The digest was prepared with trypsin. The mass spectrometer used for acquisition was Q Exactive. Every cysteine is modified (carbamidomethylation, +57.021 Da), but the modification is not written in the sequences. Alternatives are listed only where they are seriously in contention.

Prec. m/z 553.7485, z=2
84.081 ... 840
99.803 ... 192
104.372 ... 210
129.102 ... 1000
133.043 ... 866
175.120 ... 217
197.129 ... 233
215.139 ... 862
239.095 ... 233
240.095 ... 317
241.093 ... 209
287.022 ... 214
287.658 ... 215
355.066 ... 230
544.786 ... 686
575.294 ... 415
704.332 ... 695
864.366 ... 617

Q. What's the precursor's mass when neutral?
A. Computed: 1105.482 Da. Method: (m/z − 1.00728) × 2.

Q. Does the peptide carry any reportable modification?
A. No.

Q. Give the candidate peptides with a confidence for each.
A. ELCESNQAR
Est. probability: 99%

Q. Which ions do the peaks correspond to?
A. immonium C(cam) (133.043), y1 (175.120), a2 (215.139), y5 (575.294), y6 (704.332), y7 (864.366)

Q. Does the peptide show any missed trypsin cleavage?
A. There are none.

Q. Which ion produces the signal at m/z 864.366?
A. Assignment for m/z 864.366: y7, i.e. the last 7 residues (CESNQAR), charge 1+.

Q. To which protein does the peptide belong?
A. Sensor protein kinase PilS (pilS, P33639), residues 498 to 506.

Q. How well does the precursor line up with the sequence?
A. A theoretical m/z of 553.7484 puts the error at +0.2 ppm.